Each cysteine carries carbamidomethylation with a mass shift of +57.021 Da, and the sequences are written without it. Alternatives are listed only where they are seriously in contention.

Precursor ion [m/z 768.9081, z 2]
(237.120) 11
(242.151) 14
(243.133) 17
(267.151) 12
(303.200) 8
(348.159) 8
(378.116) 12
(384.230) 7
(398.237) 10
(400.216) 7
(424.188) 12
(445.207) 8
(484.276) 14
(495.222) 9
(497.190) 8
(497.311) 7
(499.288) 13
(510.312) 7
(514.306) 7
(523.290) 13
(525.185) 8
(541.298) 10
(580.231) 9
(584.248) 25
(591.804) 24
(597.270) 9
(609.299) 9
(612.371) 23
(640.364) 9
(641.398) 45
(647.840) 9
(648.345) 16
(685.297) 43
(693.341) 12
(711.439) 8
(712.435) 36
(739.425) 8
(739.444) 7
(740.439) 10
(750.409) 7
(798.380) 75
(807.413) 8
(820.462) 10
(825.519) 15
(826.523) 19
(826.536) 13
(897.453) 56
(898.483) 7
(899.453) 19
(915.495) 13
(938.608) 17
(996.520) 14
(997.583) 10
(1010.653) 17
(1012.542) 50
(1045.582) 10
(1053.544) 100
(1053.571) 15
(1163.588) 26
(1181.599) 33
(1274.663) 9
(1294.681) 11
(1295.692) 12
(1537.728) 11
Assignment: LEIQGVVLTMYDR (confidence 0.99)
Formula: C68H113N17O21S; Monoisotopic mass: 1535.8018 Da; Intensity explained: 48%; Backbone bonds with an ion: 8 of 12; Observed mass: 1535.802 Da; Residues whose order the peaks leave open: L1-E2, M10-R13
Marked peaks: 1053.544 -> y9, 798.380 -> y6, 897.453 -> y7, 685.297 -> y5, 1181.599 -> y10, 1163.588 -> y10-18, 584.248 -> y4, 612.371 -> a6, 243.133 -> b2, 242.151 -> internal IQ, 996.520 -> y8, 484.276 -> b4, 523.290 -> b5-18, 1295.692 -> y11 M+1, 1294.681 -> y11, 541.298 -> b5, 398.237 -> internal IQGV, 640.364 -> b6, 647.840 -> y11(2+), 711.439 -> a7, 739.444 -> b7
Probably co-isolated: TFNYALLAPQIVGK (2+), giving 303.200 -> y3, 597.270 -> b5, 641.398 -> y6, 712.435 -> y7, 825.519 -> y8, 938.608 -> y9

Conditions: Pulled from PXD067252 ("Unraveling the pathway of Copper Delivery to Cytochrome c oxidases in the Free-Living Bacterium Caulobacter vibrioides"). Taxon: Caulobacter vibrioides NA1000. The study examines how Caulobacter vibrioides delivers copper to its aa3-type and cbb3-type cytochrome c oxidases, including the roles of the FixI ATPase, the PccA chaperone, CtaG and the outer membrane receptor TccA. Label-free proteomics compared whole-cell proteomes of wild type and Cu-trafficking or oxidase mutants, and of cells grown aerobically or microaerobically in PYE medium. The digest was prepared with trypsin. Run on timsTOF Pro.